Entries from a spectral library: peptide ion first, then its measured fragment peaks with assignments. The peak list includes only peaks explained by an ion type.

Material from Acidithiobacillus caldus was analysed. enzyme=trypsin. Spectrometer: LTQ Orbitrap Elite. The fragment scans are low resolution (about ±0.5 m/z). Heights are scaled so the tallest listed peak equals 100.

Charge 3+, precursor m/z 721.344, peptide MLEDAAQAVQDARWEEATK
• [217.11, 8] <a2>
• [245.10, 6] <b2>
• [374.22, 4] <b3>
• [489.23, 3] <b4>
• [495.85, 4] <y8^2>
• [542.32, 4] <b5-18>
• [617.40, 4] <y10^2>
• [666.94, 9] <y11^2>
• [702.42, 6] <y12^2>
• [766.49, 9] <y13^2>
• [801.99, 20] <y14^2>
• [837.51, 20] <y15^2>
• [895.05, 32] <y16^2>
• [959.54, 100] <y17^2>
• [1016.13, 17] <y18^2>
Confidence in the match: 99%

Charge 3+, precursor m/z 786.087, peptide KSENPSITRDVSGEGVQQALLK
• [260.14, 8] <y2>
• [373.31, 4] <y3>
• [442.20, 16] <b4-17>
• [443.20, 4] <b4-17 13C>
• [444.30, 8] <y4>
• [539.27, 7] <b5-17>
• [564.86, 8] <b10^2>
• [828.93, 12] <b16^2>
• [856.57, 18] <y8>
• [892.98, 12] <b17^2>
• [949.56, 45] <y18^2>
• [992.50, 31] <b19^2>
• [1006.59, 38] <y19^2>
• [1049.06, 28] <b20^2>
• [1071.56, 36] <y20^2>
• [1105.54, 37] <b21^2 or y21-18^2>
• [1114.61, 100] <y21^2>
• [1129.64, 18] <y11>
• [1228.75, 8] <y12>
• [1229.70, 7] <y12 13C>
Confidence in the match: 99%